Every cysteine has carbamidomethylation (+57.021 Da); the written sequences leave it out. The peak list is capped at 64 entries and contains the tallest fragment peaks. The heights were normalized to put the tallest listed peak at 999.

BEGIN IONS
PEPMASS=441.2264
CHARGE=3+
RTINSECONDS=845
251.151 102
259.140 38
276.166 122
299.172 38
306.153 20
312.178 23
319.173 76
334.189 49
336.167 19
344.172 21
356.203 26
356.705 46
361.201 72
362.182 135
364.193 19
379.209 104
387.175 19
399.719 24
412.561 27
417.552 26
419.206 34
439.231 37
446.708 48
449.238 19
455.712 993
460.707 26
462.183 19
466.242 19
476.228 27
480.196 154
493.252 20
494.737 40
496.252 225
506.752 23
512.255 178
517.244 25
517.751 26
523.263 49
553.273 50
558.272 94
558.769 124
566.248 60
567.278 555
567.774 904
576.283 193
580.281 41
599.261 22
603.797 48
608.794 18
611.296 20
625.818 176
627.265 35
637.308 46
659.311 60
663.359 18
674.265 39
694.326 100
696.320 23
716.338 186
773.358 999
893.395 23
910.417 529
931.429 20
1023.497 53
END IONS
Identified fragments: 251.151 is int. IH | 259.140 is y(2)-NH3 | 276.166 is y(2) | 299.172 is b(3) | 379.209 is int. QIH | 439.231 is y(3) | 446.708 is y(8)-H2O 2+ | 455.712 is y(8) 2+ | 496.252 is y(4) | 512.255 is y(9) 2+ | 567.278 is y(10)-H2O 2+ | 567.774 is y(10)-NH3 2+ | 576.283 is y(10) 2+ | 625.818 is y(11) 2+ | 659.311 is y(5) | 663.359 is b(7) | 716.338 is y(6) | 773.358 is y(7) | 893.395 is y(8)-NH3 | 910.417 is y(8) | 1023.497 is y(9)
Candidate sequences:
1. AVQIHGGYGYTR, 99%
Theoretical neutral mass: 1320.6575 Da; Matched intensity: 75%; Cleavages seen: 10 of 11; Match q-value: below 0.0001; Observed mass: 1320.657 Da
Probably mixed in: HGGGGGGFGGGGFGSR (3+), giving 319.173 is y(3) | 466.242 is y(4) | 480.196 is b(7) | 523.263 is y(5) | 580.281 is y(6) | 627.265 is b(8) | 637.308 is y(7) | 694.326 is y(8)

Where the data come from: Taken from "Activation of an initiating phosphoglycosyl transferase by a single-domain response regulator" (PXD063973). The analysed material came from Myxococcus xanthus DK 1622. Recorded for this sample: strain: DK1622 background; material: cells. Digestion was done with trypsin. The spectra come from Orbitrap Exploris 480, and fragmentation was by HCD.